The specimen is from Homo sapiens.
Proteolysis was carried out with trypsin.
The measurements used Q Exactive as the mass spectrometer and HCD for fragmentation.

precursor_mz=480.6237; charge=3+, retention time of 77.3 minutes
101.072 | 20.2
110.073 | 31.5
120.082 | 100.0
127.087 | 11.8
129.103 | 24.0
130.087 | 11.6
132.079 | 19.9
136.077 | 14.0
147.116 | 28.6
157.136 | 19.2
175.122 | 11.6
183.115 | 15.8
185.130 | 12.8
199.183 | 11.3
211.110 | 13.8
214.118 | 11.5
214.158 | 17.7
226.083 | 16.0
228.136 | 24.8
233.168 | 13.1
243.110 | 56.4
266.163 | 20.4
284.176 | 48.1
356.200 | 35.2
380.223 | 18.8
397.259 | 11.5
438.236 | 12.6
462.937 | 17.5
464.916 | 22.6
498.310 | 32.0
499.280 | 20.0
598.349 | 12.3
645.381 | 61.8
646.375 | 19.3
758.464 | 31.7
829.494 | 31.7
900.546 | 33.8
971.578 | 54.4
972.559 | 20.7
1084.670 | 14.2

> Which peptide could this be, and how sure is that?
INQIAAALFTIHK 0.99

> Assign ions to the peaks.
101.072 imm(Q), 110.073 imm(H), 120.082 imm(F), 129.103 y1-H2O, 130.087 y1-NH3, 147.116 y1, 157.136 int IA-CO, 185.130 int IA, 211.110 b2-NH3, 228.136 b2, 243.110 int NQ, 266.163 y2-H2O, 284.176 y2, 356.200 b3, 397.259 y3, 498.310 y4, 598.349 y11-NH3++, 645.381 y5, 758.464 y6, 829.494 y7, 900.546 y8, 971.578 y9, 1084.670 y10

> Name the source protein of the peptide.
Nck-associated protein 1 (NCKAP1, Q9Y2A7), residues 1036 to 1048.

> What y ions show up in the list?
y1, y2, y3, y4, y5, y6, y7, y8, y9 and y10.